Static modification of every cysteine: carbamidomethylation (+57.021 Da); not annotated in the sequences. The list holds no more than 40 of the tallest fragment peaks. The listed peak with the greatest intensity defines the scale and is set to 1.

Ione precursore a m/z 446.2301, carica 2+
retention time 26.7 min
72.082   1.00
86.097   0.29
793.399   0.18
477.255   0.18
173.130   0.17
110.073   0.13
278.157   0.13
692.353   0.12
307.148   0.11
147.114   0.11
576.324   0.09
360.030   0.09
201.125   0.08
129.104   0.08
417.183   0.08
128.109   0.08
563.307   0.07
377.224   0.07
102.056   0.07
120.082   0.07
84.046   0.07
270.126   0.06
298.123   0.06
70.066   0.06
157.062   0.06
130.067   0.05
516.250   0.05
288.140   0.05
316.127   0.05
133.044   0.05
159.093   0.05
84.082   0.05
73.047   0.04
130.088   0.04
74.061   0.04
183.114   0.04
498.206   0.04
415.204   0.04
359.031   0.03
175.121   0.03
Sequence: EWVGLCK - 95%
Mods: only the fixed ones
Elemental formula: C40H62N10O11S
Precursor mass error: +15.3 ppm
Intensity explained: 56%
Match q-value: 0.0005
Protein match: Small ribosomal subunit protein eS12 (RPS12, P25398)
Protein's organism: Homo sapiens
Peptide ends: one end was not made by the enzyme
Order not fixed by the main ion series: E1-W2, G4-L5
Peak labels:
y1+ 147.11
y2+ 307.15
y4+ 477.26
y5+ 576.32
b3+ 415.20
y1-H2O+ 129.10
y1-NH3+ 130.09
b2-H2O+ 298.12
a1+ 102.06
a2+ 288.14
imm V 72.08
imm E-H2O 84.05
imm K-NH3 84.08
imm L/I 86.10
imm C(cam) 133.04
imm W 159.09

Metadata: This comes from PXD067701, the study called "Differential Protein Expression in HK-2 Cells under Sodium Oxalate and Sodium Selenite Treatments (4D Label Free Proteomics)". The sample analysed here came from Homo sapiens. The peptides come from proteins digested with trypsin. Acquisition: HCD on Q Exactive.